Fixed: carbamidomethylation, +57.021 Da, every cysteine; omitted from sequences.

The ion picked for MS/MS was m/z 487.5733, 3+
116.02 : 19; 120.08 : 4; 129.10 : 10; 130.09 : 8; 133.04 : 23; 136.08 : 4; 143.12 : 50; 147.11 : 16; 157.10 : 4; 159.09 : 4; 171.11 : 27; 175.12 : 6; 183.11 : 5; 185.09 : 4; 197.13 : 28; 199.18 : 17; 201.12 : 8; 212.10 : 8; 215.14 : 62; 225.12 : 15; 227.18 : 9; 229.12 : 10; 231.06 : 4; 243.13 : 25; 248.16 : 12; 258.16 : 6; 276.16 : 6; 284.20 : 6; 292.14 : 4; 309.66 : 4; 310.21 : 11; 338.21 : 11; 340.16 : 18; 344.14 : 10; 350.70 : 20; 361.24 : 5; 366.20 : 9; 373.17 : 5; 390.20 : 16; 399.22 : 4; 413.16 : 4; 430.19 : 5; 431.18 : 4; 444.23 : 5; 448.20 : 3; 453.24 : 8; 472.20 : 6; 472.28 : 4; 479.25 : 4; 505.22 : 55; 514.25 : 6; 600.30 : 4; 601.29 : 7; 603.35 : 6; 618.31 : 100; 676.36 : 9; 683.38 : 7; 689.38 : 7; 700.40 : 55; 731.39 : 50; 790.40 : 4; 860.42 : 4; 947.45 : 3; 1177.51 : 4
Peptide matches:
1. AVLDDSCPNQLTK: 50%
2. AVLDDSCPNQITK: 50%
Identified fragments for the first candidate: y(6) 700.40 | a(2) 143.12 | b(2) 171.11 | immonium C(cam) 133.04 | y(6)++ 350.70 | int PNQ 340.16 | y(1) 147.11 | y(2) 248.16 | y(1)-H2O 129.10 | int LDD 344.14 | y(1)-NH3 130.09 | int PNQL 453.24 | b(6) 601.29 | y(6)-NH3 683.38 | b(3) 284.20 | y(5) 603.35 | b(5) 514.25 | y(3) 361.24 | int LDDS 431.18 | y(7) 860.42 | y(4)-NH3 472.28 | y(10) 1177.51 | b(4) 399.22 | y(8) 947.45

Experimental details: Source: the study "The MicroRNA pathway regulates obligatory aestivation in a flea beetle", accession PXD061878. Biological source: Psylliodes chrysocephalus. Recorded for this sample: material: whole body, adult females (pool of 4). For digestion, trypsin was used. Instrument: Q Exactive, HCD.